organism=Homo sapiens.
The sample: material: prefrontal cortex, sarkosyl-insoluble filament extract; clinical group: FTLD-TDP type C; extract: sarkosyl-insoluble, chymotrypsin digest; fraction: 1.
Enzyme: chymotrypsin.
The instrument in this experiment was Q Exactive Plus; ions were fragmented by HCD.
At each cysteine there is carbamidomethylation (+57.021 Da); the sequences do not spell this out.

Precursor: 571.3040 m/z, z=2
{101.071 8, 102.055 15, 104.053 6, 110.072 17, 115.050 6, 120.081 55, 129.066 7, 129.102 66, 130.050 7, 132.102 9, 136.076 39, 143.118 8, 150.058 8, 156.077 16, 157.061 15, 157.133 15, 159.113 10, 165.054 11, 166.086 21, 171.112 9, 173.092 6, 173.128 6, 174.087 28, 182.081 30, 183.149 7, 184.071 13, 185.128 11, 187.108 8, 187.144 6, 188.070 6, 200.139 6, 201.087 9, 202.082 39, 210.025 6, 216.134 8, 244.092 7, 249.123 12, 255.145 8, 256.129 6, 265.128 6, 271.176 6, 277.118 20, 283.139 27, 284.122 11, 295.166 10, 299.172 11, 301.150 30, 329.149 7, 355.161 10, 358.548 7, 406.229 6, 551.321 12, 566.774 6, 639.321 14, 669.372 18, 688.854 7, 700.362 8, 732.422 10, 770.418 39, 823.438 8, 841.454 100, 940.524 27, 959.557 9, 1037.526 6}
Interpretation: NSVATARIFY
Probability correct: 99%
PTMs: none
Elemental formula: C52H80N14O15
Mass error: +0.6 ppm
Intensity explained: 53%
Bond coverage: 6 of 9
From protein: Epoxide hydrolase 1 (EPHX1, P07099)
Protein's organism: Homo sapiens
Peak labels: 120.081 = imm(F), 136.076 = imm(Y), 143.118 = int. VA-28, 159.113 = int. SV-28, 171.112 = int. VA, 173.092 = int. AT, 174.087 = a2, 182.081 = y1, 184.071 = b2-18, 187.108 = int. SV, 202.082 = b2, 283.139 = b3-18, 284.122 = b3-17, 301.150 = b3, 329.149 = y2, 355.161 = b4-17, 669.372 = y5, 770.418 = y6, 823.438 = y7-18, 841.454 = y7, 940.524 = y8